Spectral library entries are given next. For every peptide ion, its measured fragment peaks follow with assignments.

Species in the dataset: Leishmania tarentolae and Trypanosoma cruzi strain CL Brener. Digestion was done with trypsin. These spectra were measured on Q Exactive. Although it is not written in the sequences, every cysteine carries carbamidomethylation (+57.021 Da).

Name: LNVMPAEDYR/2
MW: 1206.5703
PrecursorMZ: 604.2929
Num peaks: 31
85.012 15
85.102 12
86.098 34 immonium L/I
104.054 4 immonium M
105.035 27
116.984 7
136.077 6 immonium Y
175.121 5 y1+
205.959 17
210.027 14
211.110 5 b2-NH3+
220.928 14
228.136 73 b2+
252.902 4
265.963 18
267.963 5
269.959 5
295.913 4
318.795 19
327.206 38 b3+
336.805 26
338.185 38 y2+
365.221 5
375.678 6 y6++
392.980 4
453.730 7
486.761 5
750.349 100 y6+
881.391 26 y7+
882.383 12
980.459 15 y8+
Assignment confidence: 99%

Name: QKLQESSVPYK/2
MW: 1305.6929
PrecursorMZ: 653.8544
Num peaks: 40
105.034 3
129.103 41 y1-H2O+
130.087 9 y1-NH3+
147.113 31 y1+
210.027 7
222.124 4
233.129 16 internal PY-CO
239.151 35 b2-H2O+
240.135 31 b2-NH3+
242.151 3 internal LQ
257.163 3 b2+
261.124 16 internal PY
310.176 16 y2+
318.793 3
335.209 8
351.168 3
352.237 3 b3-H2O+
353.219 14 b3-NH3+
370.244 15 b3+
389.219 4 y3-H2O+
407.230 100 y3+
481.269 4
506.299 3 y4+
563.857 4
589.824 3 y10++
593.326 3 y5+
636.333 3
636.830 3
644.849 56 p-H2O++
680.363 18 y6+
783.399 3 b7-H2O+
809.407 18 y7+
864.462 3
865.443 8
882.473 24 b8-H2O+
883.460 16 b8-NH3+
920.437 11 y8-NH3+
937.462 20 y8+
1050.550 42 y9+
1143.565 3 b10-NH3+
Assignment confidence: 99%

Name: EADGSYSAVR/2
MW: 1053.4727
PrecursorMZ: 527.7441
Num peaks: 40
85.102 75
88.040 13 immonium D
96.933 13
102.056 14 a1+
105.034 80
136.076 15 immonium Y
155.082 45
173.092 48 a2+
175.119 36 y1+
183.077 53 b2-H2O+
219.875 30
236.878 14
239.971 14
254.889 11
298.104 26 b3-H2O+
318.793 31
319.801 11
330.918 12
336.802 61
340.905 17
345.224 31 y3+
363.792 11
417.754 11
424.146 29
426.800 14
427.738 12
432.257 83 y4+
433.751 11
450.046 27
453.728 61
455.732 16
465.768 11
471.727 61
489.749 11
512.728 11
595.323 100 y5+
633.314 14
682.354 40 y6+
739.377 52 y7+
854.404 50 y8+
Assignment confidence: 99%